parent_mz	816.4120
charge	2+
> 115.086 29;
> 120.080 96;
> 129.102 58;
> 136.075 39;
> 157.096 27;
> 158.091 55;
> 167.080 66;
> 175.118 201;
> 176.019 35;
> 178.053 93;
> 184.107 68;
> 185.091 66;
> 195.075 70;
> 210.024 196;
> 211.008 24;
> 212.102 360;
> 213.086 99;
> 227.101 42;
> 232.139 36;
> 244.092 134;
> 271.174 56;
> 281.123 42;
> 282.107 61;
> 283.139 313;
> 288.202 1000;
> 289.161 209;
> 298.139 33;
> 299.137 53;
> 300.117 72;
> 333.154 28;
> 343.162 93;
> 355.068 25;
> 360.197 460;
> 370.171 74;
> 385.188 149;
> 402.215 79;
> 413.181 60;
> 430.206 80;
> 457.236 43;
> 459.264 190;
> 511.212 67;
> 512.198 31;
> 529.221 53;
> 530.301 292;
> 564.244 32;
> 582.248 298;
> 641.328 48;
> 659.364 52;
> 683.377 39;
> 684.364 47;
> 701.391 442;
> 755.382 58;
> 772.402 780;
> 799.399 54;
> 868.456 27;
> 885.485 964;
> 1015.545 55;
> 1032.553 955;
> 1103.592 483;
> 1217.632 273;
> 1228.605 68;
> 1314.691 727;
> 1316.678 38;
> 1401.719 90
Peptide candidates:
  ETSPNAFLNQAVAGGR: near certain
Mods: none; Formula: C69H110N22O24; Calculated mass: 1630.8063 Da; Mass error: +1.9 ppm; Intensity explained: 70%; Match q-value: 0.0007; Protein match: Phospholipase B1, membrane-associated (PLB1, Q6P1J6)
Peak annotations: 120.08 imm. F, 157.10 internal-SP-CO, 158.09 y1-NH3, 167.08 internal-SP-H2O, 175.12 y1, 184.11 internal-PN-CO, 185.09 internal-SP, 212.10 internal-PN, 213.09 b2-H2O, 232.14 y2, 283.14 internal-PNA, 289.16 y3, 300.12 b3-H2O, 333.15 internal-NAF, 360.20 y4, 370.17 internal-SPNA, 430.21 internal-PNAF, 459.26 y5, 511.21 b5-H2O, 512.20 b5-NH3, 529.22 b5, 530.30 y6, 582.25 b6-H2O, 641.33 y7-NH3, 755.38 y8-NH3, 772.40 y8, 868.46 y9-NH3, 885.49 y9, 1032.55 y10, 1103.59 y11, 1217.63 y12, 1314.69 y13, 1401.72 y14

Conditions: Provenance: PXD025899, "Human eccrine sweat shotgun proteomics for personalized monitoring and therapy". Species of origin: Homo sapiens. Sample conditions: material: eccrine sweat; clinical group: healthy. The proteins had been digested by trypsin. MS used: Q Exactive Plus. Fragments with a clear isotope pattern were recalculated as singly charged ions.